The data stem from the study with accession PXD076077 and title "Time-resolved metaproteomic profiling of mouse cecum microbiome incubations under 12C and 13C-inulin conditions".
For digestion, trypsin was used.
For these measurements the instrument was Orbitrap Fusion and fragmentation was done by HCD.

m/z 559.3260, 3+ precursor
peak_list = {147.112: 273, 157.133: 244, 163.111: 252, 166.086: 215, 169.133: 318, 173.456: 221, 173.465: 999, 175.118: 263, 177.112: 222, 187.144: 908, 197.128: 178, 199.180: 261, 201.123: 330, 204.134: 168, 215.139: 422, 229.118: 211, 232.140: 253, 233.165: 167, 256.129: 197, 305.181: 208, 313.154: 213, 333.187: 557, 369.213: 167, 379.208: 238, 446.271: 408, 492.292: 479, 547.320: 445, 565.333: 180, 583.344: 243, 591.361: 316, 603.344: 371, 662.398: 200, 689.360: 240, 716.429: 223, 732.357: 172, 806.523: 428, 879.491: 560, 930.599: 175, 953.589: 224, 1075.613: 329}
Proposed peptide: TLTATLPVYLNALTGK
Chance of being right: 0.99
Molecular formula: C77H130N18O23
Theoretical neutral mass: 1674.9556 Da
Bond coverage: 8 of 15
Observed mass: 1674.956 Da
Order not fixed by the main ion series: T1-L2, T3-L6, P7-V8, N11-L13
Annotated peaks: 147.112 = y1; 204.134 = y2; 305.181 = y3; 603.344 = y6; 716.429 = y7; 879.491 = y8; 1075.613 = y10; 215.139 = b2; 201.123 = y4-17^2; 197.128 = b2-18; 369.213 = b4-18; 583.344 = b6-18; 187.144 = a2